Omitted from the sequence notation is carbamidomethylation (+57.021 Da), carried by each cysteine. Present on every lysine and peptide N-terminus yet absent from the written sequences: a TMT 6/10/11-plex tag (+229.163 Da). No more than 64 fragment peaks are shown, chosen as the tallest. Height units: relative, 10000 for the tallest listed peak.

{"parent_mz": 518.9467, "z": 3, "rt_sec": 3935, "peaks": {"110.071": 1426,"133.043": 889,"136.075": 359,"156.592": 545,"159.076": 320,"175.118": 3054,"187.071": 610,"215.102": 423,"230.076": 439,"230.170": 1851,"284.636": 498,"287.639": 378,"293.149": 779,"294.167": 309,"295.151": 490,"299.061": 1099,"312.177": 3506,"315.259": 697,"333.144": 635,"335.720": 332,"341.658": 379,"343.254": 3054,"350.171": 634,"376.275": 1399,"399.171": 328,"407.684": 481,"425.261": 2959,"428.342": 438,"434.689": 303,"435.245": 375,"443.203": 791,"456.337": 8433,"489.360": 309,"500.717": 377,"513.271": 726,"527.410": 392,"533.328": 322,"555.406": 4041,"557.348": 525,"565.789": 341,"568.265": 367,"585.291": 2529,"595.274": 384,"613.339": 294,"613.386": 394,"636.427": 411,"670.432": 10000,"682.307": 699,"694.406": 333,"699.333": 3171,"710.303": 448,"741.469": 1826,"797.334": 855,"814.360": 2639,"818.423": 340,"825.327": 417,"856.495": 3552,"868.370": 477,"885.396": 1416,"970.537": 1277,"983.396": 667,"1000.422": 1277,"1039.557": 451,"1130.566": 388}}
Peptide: LLVDADNCLHR (0.99)
Modifications: only the fixed ones; Monoisotopic mass: 1553.8187 Da; Precursor mass error: -0.3 ppm; Share of listed intensity explained: 88%; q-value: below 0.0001; Protein's organism: Felis catus; Precursor neutral mass: 1553.818 Da; Stretches of unproven order: none
Peak assignments:
immonium H	110.07
immonium C(cam)	133.04
y2(2+)	156.59
internal DA-CO	159.08
y1	175.12
internal DA	187.07
internal VD	215.10
internal DN	230.08
whole tag	230.17
y4-NH3(2+)	284.64
y4(2+)	293.15
y2-H2O	294.17
y2-NH3	295.15
y2	312.18
a1	315.26
y5-NH3(2+)	341.66
b1	343.25
y5(2+)	350.17
y6-NH3(2+)	399.17
y6(2+)	407.68
y3	425.26
a2	428.34
y7-NH3(2+)	434.69
y7(2+)	443.20
b2	456.34
y8(2+)	500.72
p-NH3(3+)	513.27
a3	527.41
b3	555.41
y4-NH3	568.27
y4	585.29
b4	670.43
y5-NH3	682.31
y5	699.33
b5	741.47
y6-NH3	797.33
y6	814.36
b6	856.50
y7-NH3	868.37
y7	885.40
b7	970.54
y8-NH3	983.40
y8	1000.42
b8	1130.57

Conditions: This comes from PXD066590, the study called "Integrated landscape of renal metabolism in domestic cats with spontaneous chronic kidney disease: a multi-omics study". Organism(s): Felis catus. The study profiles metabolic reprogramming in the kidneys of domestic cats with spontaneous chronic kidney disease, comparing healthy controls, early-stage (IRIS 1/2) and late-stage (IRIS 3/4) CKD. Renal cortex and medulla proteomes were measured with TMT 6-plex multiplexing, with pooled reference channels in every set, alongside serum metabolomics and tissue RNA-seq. Tissue bead-beaten in RIPA, spiked with beta-lactoglobulin, reduced, alkylated, acetone precipitated, trypsin/Lys-C digested, TMT 6-plex labelled, pooled, RP and SCX cleaned; nanoLC-MS/MS on Orbitrap Fusion Lumos, three injections per TMT set. Sample conditions: material: kidney cortex. Proteins were subjected to digestion with trypsin. Analysis was carried out on Orbitrap Fusion Lumos.